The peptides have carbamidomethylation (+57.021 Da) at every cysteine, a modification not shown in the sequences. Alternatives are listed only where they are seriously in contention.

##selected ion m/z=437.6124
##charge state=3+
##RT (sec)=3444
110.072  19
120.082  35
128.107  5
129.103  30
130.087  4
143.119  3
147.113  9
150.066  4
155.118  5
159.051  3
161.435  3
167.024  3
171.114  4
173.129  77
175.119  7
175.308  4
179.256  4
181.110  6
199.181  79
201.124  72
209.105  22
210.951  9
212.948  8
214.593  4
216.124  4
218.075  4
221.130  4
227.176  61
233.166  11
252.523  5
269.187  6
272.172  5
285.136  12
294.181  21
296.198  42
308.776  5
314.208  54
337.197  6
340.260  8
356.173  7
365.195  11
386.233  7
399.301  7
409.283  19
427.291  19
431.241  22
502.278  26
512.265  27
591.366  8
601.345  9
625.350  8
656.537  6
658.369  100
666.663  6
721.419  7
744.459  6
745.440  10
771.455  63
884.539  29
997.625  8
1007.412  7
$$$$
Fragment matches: 110.072 imm H, 120.082 imm F, 129.103 y_1-H2O, 130.087 y_1-NH3, 143.119 internal LG-CO, 147.113 y_1, 171.114 internal LG, 173.129 a_2, 181.110 internal AH-CO, 199.181 internal IL-CO, 201.124 b_2, 209.105 internal AH, 216.124 y_3 2+, 227.176 internal IL, 285.136 internal HF, 294.181 y_2, 296.198 b_3-H2O, 314.208 b_3, 340.260 internal ILL, 356.173 internal AHF, 365.195 internal GVAH, 386.233 y_7 2+, 399.301 a_4, 409.283 b_4-H2O, 427.291 b_4, 431.241 y_3, 502.278 y_4, 601.345 y_5, 658.369 y_6, 771.455 y_7, 884.539 y_8, 997.625 y_9
Interpretation: ISILLLGVAHFK (99%)
Elemental formula: C64H107N15O14; Monoisotopic mass: 1309.8122 Da; Mass error: +2.4 ppm; Species: Homo sapiens

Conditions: Sample organism: Homo sapiens. These are HCD spectra.